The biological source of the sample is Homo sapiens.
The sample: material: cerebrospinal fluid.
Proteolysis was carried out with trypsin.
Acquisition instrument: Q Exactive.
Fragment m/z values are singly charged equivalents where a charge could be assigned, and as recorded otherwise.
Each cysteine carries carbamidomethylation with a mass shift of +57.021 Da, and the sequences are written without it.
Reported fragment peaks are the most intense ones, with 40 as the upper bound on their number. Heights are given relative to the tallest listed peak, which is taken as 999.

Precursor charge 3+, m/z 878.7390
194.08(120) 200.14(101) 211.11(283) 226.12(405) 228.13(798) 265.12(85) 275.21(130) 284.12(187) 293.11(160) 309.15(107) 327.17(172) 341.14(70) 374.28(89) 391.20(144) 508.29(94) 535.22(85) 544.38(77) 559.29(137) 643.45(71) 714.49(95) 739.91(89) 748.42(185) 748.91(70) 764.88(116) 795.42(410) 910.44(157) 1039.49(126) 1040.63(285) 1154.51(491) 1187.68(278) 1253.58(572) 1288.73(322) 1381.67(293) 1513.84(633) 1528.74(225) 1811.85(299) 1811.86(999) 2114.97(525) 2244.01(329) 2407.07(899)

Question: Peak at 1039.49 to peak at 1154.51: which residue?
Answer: The gap amounts to 115.02; the matching residue is aspartate (D) at residue mass 115.03.

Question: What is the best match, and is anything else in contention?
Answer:
- VQYESSEPADFKVDEDGMVYAVR [99%]

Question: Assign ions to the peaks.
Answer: 508.29 -> y4 | 795.42 -> y7 | 910.44 -> y8 | 1039.49 -> y9 | 1154.51 -> y10 | 1253.58 -> y11 | 1381.67 -> y12 | 1528.74 -> y13 | 764.88 -> y13 2+ | 1811.86 -> y16 | 2114.97 -> y19 | 2244.01 -> y20 | 2407.07 -> y21 | 228.13 -> b2 | 391.20 -> b3 | 211.11 -> b2-NH3 | 200.14 -> a2 | 265.12 -> internal-YE-CO | 284.12 -> internal-PAD | 293.11 -> internal-YE | 559.29 -> internal-PADFK

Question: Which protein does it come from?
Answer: Cadherin-2 (CDH2, P19022), residues 69 to 91.

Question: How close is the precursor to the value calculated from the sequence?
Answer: The m/z should be 878.7391 in theory, so the error is -0.1 ppm.